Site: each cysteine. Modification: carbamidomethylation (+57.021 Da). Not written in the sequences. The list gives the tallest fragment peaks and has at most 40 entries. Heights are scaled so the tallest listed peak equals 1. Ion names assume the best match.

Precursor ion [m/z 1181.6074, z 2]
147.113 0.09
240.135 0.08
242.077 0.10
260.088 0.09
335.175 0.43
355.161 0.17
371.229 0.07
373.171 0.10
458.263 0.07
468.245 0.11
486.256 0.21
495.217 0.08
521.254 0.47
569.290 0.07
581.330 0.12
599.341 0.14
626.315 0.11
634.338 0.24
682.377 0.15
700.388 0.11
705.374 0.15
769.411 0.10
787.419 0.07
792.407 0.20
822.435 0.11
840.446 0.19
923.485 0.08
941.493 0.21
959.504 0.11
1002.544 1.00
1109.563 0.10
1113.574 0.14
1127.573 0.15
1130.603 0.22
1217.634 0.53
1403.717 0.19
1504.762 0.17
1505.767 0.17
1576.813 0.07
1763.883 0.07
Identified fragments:
* 147.113 = y1
* 242.077 = b3-18
* 260.088 = b3
* 335.175 = y3
* 355.161 = b4-18
* 371.229 = int GSLL
* 373.171 = b4
* 458.263 = a5
* 468.245 = b5-18
* 486.256 = b5
* 521.254 = y4
* 581.330 = b6-18
* 599.341 = b6
* 634.338 = y5
* 682.377 = b7-18
* 700.388 = b7
* 705.374 = y6
* 769.411 = b8-18
* 787.419 = b8
* 792.407 = y7
* 840.446 = b9-18
* 941.493 = b10-18
* 959.504 = b10
* 1002.544 = y9
* 1113.574 = y10-17
* 1127.573 = b11-18
* 1130.603 = y10
* 1217.634 = y11
* 1403.717 = y12
* 1504.762 = y13
* 1505.767 = y13 isotope
* 1763.883 = y16
Suggested sequence: DGSLLLTSATWSQPLSALWGMK
ID confidence: near certain
Modifications: none; Calculated mass: 2361.2039 Da; Mass error: -1.5 ppm; Matched intensity: 90%; Bonds covered: 17 of 21; From protein: DDB1- and CUL4-associated factor 1 (DCAF1, Q9Y4B6); Protein positions: 1146-1167; Species: Homo sapiens; Observed mass: 2361.200 Da

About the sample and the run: Taxonomy: Homo sapiens. The enzyme used for digestion was trypsin. Ion dissociation was performed by HCD.